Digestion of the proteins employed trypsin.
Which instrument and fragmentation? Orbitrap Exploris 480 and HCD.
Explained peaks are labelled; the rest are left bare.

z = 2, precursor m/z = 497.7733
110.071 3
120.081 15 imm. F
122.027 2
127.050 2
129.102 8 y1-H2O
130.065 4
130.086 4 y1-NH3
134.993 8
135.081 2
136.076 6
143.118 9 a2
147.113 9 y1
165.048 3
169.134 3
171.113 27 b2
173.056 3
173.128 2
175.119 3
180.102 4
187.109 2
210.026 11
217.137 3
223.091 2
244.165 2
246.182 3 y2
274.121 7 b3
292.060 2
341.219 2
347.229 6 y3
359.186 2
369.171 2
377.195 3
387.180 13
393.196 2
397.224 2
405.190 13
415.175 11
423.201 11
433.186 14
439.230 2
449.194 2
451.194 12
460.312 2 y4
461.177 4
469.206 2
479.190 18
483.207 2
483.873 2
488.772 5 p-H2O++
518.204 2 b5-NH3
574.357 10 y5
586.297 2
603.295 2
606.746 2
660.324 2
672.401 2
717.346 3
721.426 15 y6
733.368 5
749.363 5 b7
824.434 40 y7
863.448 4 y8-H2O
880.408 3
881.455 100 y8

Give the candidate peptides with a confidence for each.
LGCFNLTVK
Reliability: 99%
Could also be: nothing close

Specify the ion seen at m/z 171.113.
m/z 171.113: b2, the first 2 residues (LG), charge 1+.

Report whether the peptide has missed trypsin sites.
No missed cleavages.